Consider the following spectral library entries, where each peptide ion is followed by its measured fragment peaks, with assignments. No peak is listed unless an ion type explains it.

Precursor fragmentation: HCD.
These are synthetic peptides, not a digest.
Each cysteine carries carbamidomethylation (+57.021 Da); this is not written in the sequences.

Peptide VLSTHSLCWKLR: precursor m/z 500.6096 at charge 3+
(110.072,1) [immonium H]
(175.119,2) [y1]
(185.165,27) [a2]
(201.123,1) [int. LS]
(213.160,12) [b2]
(288.202,1) [y2]
(300.192,1) [b3]
(326.146,1) [int. STH]
(381.707,1) [y5^2]
(413.178,1) [int. STHS]
(416.299,2) [y3]
(429.892,11) [y10^3]
(467.587,12) [y11^3]
(481.766,2) [y7^2]
(494.607,10) [parent-18^3]
(541.289,1) [y8-18^2]
(550.295,12) [y8^2]
(600.819,7) [y9^2]
(602.378,2) [y4]
(644.334,100) [y10^2]
(691.873,3) [y11-18^2]
(700.877,27) [y11^2]
(762.408,2) [y5]
(875.492,1) [y6]
(962.522,4) [y7]
ID confidence: 0.99

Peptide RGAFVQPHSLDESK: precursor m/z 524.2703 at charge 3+
(110.071,3) [immonium H]
(120.081,2) [immonium F]
(129.066,2) [int. GA]
(129.102,18) [y1-18]
(130.087,5) [y1-17]
(147.113,12) [y1]
(207.124,5) [int. PH-28]
(216.135,5) [y2-18]
(234.145,63) [y2]
(235.119,5) [int. PH]
(266.156,8) [b5^2]
(330.185,10) [b6^2]
(345.176,9) [y3-18]
(363.188,15) [y3]
(378.715,3) [b7^2]
(408.197,4) [y7^2]
(432.236,19) [b4]
(447.241,25) [b8^2]
(447.715,2) [y8-18^2]
(448.218,3) [y8-18^2 isotope]
(456.725,51) [y8^2]
(478.215,3) [y4]
(490.757,14) [b9^2]
(503.310,3) [a5]
(511.749,3) [y9-18^2]
(512.245,5) [y9-17^2]
(518.267,49) [parent-18^3]
(518.599,80) [parent-17^3]
(531.304,40) [b5]
(538.293,5) [b10-18^2]
(547.302,6) [b10^2]
(550.263,4) [int. PHSLD]
(591.297,6) [y5]
(596.299,3) [b11-17^2]
(604.813,54) [b11^2]
(631.366,4) [a6]
(659.363,57) [b6]
(660.826,5) [b12-17^2]
(669.334,100) [b12^2]
(678.331,31) [y6]
(703.844,10) [b13-18^2]
(712.850,18) [b13^2]
(815.390,9) [y7]
(893.471,3) [b8]
(912.443,37) [y8]
ID confidence: 0.99

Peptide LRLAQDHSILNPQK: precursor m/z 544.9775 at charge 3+
(129.102,9) [y1-18]
(147.113,7) [y1]
(226.118,2) [int. PQ]
(372.225,6) [y3]
(417.732,18) [b7^2]
(461.248,16) [b8^2]
(468.769,10) [y8^2]
(486.266,4) [y4]
(508.788,6) [b9-18^2]
(517.791,6) [b9^2]
(538.977,100) [parent-18^3]
(574.331,8) [b10^2]
(599.352,8) [y5]
(631.355,28) [b11^2]
(679.884,2) [b12^2]
(682.368,2) [y12^2]
(697.403,6) [b6]
(712.442,7) [y6]
(735.403,2) [b13-17^2]
(743.913,10) [b13^2]
(744.409,11) [b13^2 isotope]
(799.466,13) [y7]
ID confidence: 0.99

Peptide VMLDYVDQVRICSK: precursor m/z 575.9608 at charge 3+
(129.102,2) [y1-18]
(136.076,2) [immonium Y]
(147.113,2) [y1]
(201.124,4) [int. LD-28]
(203.121,28) [a2]
(229.118,3) [int. LD]
(231.116,22) [b2]
(344.201,3) [b3]
(459.226,1) [b4]
(499.261,2) [y12^3]
(503.262,2) [y8^2]
(542.937,3) [y13^3]
(552.798,4) [y9^2]
(569.956,5) [parent-18^3]
(634.327,10) [y10^2]
(691.841,27) [y11^2]
(739.382,1) [y12-18^2]
(748.383,100) [y12^2]
(813.904,16) [y13^2]
ID confidence: 0.99

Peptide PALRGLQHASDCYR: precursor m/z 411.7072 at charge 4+
(110.071,27) [immonium H]
(131.082,2) [int. AS-28]
(136.076,5) [immonium Y]
(141.102,6) [a2]
(159.077,3) [int. AS]
(169.097,3) [b2]
(175.119,4) [y1]
(291.840,23) [b8^3]
(315.519,13) [b9^3]
(338.182,8) [y2]
(344.530,10) [b10^3]
(350.640,4) [y5^2]
(368.727,13) [b7^2]
(377.154,2) [y6-18^2]
(382.872,12) [b11^3]
(386.158,4) [y6^2]
(407.205,53) [parent-18^4]
(407.455,37) [parent-17^4]
(437.256,40) [b8^2]
(454.688,6) [y7^2]
(472.774,4) [b9^2]
(492.577,23) [y12^3]
(498.213,22) [y3]
(516.256,100) [y13^3]
(573.805,5) [b11^2]
(608.387,3) [b6]
(613.240,26) [y4]
(682.260,3) [y5-18]
(700.272,64) [y5]
(736.447,22) [b7]
(771.309,21) [y6]
ID confidence: 0.99